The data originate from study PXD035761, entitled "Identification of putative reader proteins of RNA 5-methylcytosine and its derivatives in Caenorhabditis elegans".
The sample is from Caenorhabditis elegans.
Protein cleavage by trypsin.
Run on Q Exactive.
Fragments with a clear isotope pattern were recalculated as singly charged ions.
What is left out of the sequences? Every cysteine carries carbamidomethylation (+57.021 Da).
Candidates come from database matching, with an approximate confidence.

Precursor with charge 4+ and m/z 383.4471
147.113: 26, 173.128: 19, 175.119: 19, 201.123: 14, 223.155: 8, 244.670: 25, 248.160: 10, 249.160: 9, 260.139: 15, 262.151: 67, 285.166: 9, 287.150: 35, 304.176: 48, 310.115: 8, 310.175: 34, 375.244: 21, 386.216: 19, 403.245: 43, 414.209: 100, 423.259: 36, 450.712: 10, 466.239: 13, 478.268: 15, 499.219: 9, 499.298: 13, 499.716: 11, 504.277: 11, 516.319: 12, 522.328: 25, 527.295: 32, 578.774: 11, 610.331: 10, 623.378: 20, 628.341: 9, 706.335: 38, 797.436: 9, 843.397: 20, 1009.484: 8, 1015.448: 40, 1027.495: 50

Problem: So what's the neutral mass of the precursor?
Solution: Taking the proton mass 1.00728 off the m/z and then multiplying by 4 gives 1529.759 Da.

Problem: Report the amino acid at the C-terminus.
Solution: R = arginine.

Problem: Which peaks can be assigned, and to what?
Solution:
175.119,y1 +R
262.151,y2 +S
504.277,y4 +EI
706.335,y6 +SD
843.397,y7 +H
450.712,y8 2+ +G
1015.448,y9 +N(deam)
304.176,b2 +FR
403.245,b3 +V
1027.495,b9
578.774,b10 2+ +E
499.219,y9-H2O 2+
499.716,y9-NH3 2+
287.150,b2-NH3
386.216,b3-NH3
499.298,b4-NH3
1009.484,b9-H2O
173.128,int(IS-CO)
201.123,int(IS)
310.115,int(N(deam)GH)

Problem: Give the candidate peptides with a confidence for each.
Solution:
1. FRVLN(deam)GHSDEISR	98%

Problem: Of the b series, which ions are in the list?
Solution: b2, b3, b9 and b10.

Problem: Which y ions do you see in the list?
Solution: y1, y2, y4, y6, y7, y8 and y9.

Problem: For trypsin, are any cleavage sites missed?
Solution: It contains 1, located after R2.